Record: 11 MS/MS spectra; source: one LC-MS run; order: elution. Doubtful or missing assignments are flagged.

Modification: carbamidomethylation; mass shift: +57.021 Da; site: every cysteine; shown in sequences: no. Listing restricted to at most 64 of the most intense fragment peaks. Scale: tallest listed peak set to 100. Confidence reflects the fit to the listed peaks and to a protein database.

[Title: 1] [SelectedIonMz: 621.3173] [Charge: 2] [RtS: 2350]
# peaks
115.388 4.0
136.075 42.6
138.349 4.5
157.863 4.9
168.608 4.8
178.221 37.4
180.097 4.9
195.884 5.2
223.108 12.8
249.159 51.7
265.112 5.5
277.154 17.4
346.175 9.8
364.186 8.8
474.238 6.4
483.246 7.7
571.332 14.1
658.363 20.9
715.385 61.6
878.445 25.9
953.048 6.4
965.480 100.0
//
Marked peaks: 571.332 = y4; 658.363 = y5; 715.385 = y6; 878.445 = y7; 965.480 = y8; 483.246 = y8^2+; 277.154 = b2; 364.186 = b3; 474.238 = y8-H2O^2+; 346.175 = b3-H2O; 249.159 = a2; 136.075 = Y immonium
Likeliest peptide: YLSYGSGPK(gg)R, 99%
Protein: Ubiquitin carboxyl-terminal hydrolase 25 (USP25, Q9UHP3)

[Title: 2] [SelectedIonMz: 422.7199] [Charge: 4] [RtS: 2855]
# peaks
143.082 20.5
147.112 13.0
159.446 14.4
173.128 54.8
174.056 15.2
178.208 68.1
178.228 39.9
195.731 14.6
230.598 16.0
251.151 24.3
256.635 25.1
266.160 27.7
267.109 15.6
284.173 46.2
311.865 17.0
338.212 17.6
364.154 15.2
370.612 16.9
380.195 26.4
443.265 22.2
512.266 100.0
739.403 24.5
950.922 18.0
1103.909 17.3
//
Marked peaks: 147.112 = y1; 284.173 = y2; 512.266 = y4; 256.635 = y4^2+; 739.403 = y6; 143.082 = b2; 266.160 = y2-H2O; 443.265 = internal SLK(gg)
Likeliest peptide: AASLK(gg)SNYNLPMHK, 90%
Protein: Large ribosomal subunit protein uL4 (RPL4, P36578)

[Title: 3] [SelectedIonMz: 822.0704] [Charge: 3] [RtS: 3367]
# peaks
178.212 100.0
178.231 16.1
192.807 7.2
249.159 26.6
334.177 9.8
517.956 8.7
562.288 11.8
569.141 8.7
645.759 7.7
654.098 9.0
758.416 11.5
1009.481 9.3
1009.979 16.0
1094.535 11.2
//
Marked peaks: 562.288 = y5; 1009.481 = y18^2+; 1094.535 = y20^2+; 334.177 = b3; 249.159 = a2; 1009.979 = y18^2+ iso1
Likeliest peptide: LYGLGTGVAQK(gg)QNEDVDSAQEK, 55%

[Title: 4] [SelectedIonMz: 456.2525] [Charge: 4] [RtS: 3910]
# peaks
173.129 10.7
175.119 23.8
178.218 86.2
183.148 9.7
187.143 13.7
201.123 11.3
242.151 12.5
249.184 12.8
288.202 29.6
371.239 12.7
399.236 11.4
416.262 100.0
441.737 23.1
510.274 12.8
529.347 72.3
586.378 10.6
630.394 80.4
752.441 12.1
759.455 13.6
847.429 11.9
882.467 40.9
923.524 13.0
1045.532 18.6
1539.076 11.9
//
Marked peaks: 175.119 = y1; 288.202 = y2; 416.262 = y3; 529.347 = y4; 630.394 = y5; 371.239 = b2; 882.467 = b7; 441.737 = b7^2+; 1045.532 = b8; 399.236 = y3-NH3; 759.455 = y6-H2O; 242.151 = internal LQ
Likeliest peptide: KK(gg)PLDGEYFTLQIR, 65% or K(gg)KPLDGEYFTLQIR, 35%
Protein: Cellular tumor antigen p53 (TP53, P04637)

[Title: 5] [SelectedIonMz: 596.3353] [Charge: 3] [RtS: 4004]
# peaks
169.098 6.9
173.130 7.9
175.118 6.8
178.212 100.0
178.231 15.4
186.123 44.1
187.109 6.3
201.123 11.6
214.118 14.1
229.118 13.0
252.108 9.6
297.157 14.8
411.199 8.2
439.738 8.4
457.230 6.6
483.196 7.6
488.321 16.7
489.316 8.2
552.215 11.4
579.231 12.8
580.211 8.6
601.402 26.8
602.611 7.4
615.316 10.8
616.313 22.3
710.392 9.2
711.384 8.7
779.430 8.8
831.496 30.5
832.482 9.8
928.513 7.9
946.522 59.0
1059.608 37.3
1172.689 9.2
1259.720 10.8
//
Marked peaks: 488.321 = y3; 601.402 = y4; 831.496 = y6; 946.522 = y7; 1059.608 = y8; 1172.689 = y9; 1259.720 = y10; 214.118 = b2; 615.316 = b6; 928.513 = y7-H2O; 411.199 = b4-H2O; 710.392 = b7-H2O; 186.123 = a2; 169.098 = internal SV-H2O; 173.130 = internal SI-CO; 187.109 = internal SV; 201.123 = internal SI; 229.118 = internal ID
Likeliest peptide: NVQSVSIIDTELK(gg)VK, 99%
Protein: Pachytene checkpoint protein 2 homolog (TRIP13, Q15645)

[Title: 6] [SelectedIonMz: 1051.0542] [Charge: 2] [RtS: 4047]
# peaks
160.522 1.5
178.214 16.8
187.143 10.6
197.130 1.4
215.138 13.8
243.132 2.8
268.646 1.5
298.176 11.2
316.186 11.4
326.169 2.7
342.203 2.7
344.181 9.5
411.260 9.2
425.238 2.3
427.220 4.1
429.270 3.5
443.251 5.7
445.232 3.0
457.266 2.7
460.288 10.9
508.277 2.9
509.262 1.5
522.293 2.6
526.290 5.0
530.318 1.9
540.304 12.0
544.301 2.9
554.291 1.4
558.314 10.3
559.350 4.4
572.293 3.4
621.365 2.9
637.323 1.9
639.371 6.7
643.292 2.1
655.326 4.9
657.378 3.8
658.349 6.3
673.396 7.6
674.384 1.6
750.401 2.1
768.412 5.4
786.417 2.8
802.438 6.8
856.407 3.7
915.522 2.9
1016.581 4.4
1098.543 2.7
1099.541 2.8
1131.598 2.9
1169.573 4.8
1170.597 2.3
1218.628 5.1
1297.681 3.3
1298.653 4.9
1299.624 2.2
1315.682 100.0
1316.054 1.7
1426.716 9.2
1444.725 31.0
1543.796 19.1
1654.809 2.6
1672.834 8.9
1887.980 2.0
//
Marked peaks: 460.288 = y3; 559.350 = y4; 673.396 = y5; 802.438 = y6; 915.522 = y7; 1016.581 = y8; 1131.598 = y9; 1218.628 = y10; 1315.682 = y11; 658.349 = y11^2+; 1444.725 = y12; 1543.796 = y13; 1672.834 = y14; 215.138 = b2; 316.186 = b3; 429.270 = b4; 558.314 = b5; 657.378 = b6; 786.417 = b7; 1297.681 = y11-H2O; 1298.653 = y11-NH3; 1426.716 = y12-H2O; 1654.809 = y14-H2O; 197.130 = b2-H2O; 298.176 = b3-H2O; 411.260 = b4-H2O; 540.304 = b5-H2O; 639.371 = b6-H2O; 768.412 = b7-H2O; 187.143 = a2; 530.318 = a5; 243.132 = internal LE; 326.169 = internal VEP; 342.203 = internal LEV; 344.181 = internal TLE; 443.251 = internal TLEV; 457.266 = internal ITLE; 643.292 = internal PSDTIE
Likeliest peptide: TITLEVEPSDTIENVK(gg)AK, 99%

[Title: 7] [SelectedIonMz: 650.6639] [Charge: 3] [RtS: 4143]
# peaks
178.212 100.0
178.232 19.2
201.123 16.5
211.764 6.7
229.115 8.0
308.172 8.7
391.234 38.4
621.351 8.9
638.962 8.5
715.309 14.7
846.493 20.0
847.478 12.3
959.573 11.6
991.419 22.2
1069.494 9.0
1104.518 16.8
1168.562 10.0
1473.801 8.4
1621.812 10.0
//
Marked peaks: 391.234 = y3; 846.493 = y6; 959.573 = y7; 308.172 = b3; 715.309 = b6; 991.419 = b8; 1104.518 = b9
Likeliest peptide: GIHEYDFEIK(gg)NVPFK, 90%
Protein: Guanine nucleotide-binding protein subunit alpha-13 (GNA13, Q14344)

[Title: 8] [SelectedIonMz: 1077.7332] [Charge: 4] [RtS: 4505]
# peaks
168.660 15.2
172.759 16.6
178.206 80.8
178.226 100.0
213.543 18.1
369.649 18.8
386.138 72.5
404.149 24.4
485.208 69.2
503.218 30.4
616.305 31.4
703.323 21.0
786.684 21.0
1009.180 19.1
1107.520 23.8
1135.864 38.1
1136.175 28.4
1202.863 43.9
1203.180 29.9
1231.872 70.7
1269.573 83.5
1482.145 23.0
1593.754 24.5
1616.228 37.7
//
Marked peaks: 1107.520 = y8; 404.149 = b3; 503.218 = b4; 616.305 = b5; 703.323 = b6; 386.138 = b3-H2O; 485.208 = b4-H2O
Likeliest peptide: (ac)-METVISSDSSPAVENEHPQETPESNNSVYTSFMK(gg)SHR, 60%

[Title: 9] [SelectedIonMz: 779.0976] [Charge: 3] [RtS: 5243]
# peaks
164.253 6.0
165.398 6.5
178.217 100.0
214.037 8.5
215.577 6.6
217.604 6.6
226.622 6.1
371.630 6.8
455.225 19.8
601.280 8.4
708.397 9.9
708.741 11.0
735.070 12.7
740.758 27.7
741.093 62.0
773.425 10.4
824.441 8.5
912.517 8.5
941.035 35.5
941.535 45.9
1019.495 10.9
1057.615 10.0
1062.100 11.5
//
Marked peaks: 1057.615 = y9; 912.517 = y15^2+; 941.035 = y16^2+; 1062.100 = y17^2+; 740.758 = y18^3+; 455.225 = b3; 773.425 = precursor-NH3^3+; 741.093 = y18^3+ iso1; 941.535 = y16^2+ iso1
Likeliest peptide: DPK(gg)GFLQQHILKDLEQLAK, 60%

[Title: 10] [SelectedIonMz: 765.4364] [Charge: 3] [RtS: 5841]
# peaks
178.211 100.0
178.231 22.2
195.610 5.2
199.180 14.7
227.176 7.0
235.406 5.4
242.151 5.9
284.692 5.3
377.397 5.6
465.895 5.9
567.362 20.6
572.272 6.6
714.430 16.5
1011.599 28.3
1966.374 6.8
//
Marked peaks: 567.362 = y5; 714.430 = y6; 1011.599 = y9; 227.176 = b2; 199.180 = a2
Likeliest peptide: LLMDDLK(gg)VLQPTVFPVVPR, 60%

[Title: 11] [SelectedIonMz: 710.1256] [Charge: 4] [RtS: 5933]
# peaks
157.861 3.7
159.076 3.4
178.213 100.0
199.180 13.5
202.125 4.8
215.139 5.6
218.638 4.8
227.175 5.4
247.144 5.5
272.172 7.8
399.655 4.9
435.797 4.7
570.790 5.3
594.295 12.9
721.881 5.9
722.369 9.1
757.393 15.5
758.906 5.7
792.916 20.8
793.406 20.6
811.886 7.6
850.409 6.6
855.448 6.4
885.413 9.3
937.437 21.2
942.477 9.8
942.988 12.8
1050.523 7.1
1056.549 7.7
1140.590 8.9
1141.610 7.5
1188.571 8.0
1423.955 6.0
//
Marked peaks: 272.172 = y2; 850.409 = y8; 937.437 = y9; 1050.523 = y10; 594.295 = y11^2+; 757.393 = y15^2+; 792.916 = y16^2+; 942.477 = y19^2+; 227.175 = b2; 1140.590 = b10; 199.180 = a2
Likeliest peptide: LIEEK(gg)GAVDALAAALAHISGASSFEPR, 90%
Protein: ATP-dependent RNA helicase DDX50 (DDX50, Q9BQ39)

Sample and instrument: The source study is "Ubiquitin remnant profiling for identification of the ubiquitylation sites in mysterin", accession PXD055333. In terms of species, the sample is from Homo sapiens. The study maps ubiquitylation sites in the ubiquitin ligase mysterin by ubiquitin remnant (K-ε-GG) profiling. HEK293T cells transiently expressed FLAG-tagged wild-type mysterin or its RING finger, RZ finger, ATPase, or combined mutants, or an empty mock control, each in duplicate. HEK293T lysates trypsin-digested; K-ε-GG ubiquitin remnant peptides enriched (PTMScan kit); EASY-nLC 1200 C18 120-min gradient; Orbitrap Fusion Lumos DDA, HCD 30%. Recorded for this sample: strain: HEK293T; material: cells; genotype: mysterin RING finger and RZ finger mutant (H4014N/H4509A) overexpression; extract: K-ε-GG ubiquitin remnant peptide enrichment. The sample was digested using trypsin. The measurements used Orbitrap Fusion Lumos as the mass spectrometer and HCD for fragmentation.